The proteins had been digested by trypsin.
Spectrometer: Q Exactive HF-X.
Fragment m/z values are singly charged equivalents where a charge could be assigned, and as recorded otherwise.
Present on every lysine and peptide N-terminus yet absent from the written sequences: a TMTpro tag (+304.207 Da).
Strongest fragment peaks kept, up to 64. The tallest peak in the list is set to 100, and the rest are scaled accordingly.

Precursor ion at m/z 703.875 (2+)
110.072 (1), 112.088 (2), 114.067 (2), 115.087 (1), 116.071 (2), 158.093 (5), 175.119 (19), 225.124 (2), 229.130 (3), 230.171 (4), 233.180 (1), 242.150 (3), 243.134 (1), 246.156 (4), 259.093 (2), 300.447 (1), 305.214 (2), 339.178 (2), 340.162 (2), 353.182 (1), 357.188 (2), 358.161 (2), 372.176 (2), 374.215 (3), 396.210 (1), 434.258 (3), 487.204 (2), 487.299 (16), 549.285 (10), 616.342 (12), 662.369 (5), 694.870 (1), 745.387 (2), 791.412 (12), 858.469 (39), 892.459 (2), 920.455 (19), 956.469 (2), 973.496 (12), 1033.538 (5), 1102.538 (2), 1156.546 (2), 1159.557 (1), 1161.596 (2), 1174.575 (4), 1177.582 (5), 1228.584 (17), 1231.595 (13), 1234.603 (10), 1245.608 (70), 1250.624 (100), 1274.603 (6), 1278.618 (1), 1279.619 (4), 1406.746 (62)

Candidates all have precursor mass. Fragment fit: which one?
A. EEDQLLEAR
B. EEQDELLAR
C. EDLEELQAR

(C)
Matched b and y ions: 5 for A, 5 for B and 15 for C.

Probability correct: 0.99
Identified fragments:
175.119: y1
246.156: y2
374.215: y3
487.299: y4
616.342: y5
745.387: y6
858.469: y7
973.496: y8
434.258: b1
549.285: b2
662.369: b3
791.412: b4
920.455: b5
1033.538: b6
1161.596: b7
158.093: y1-NH3
229.130: y2-NH3
357.188: y3-NH3
956.469: y8-NH3
892.459: a5
694.870: precursor-H2O 2+
1406.746: precursor
358.161: int. DLE
372.176: int. LEE
487.204: int. DLEE
112.088: immonium R-NH3
305.214: cleaved tag